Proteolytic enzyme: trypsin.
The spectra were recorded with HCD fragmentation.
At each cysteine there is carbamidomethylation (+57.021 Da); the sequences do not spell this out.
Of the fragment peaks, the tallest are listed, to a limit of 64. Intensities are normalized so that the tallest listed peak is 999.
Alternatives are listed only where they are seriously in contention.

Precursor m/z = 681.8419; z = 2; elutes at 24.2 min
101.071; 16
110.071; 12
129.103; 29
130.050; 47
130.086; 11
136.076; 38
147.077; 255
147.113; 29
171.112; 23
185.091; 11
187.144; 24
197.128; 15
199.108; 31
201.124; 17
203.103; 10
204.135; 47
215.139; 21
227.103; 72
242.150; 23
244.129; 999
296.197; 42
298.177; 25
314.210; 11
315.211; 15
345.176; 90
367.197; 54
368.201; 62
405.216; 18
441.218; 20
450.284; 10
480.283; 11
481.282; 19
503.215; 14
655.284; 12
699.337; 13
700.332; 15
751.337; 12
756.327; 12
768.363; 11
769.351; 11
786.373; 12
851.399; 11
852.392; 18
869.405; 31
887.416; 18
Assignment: ITTENGTSTITPQ, 0.90
Modified residues: none | Chemical formula: C56H95N15O24 | Calculated monoisotopic mass: 1361.6674 Da | Intensity explained: 73% | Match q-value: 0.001 | Order taken from the database: I1-T2, T3-I10
Fragment assignments: 147.077 y1; 244.129 y2; 345.176 y3; 215.139 b2; 130.050 y1-NH3; 227.103 y2-NH3; 197.128 b2-H2O; 298.177 b3-H2O; 699.337 b7-H2O; 786.373 b8-H2O; 887.416 b9-H2O; 187.144 a2; 171.112 TP-CO internal; 185.091 TT-H2O internal; 199.108 TP internal; 203.103 TT internal; 101.071 Q immonium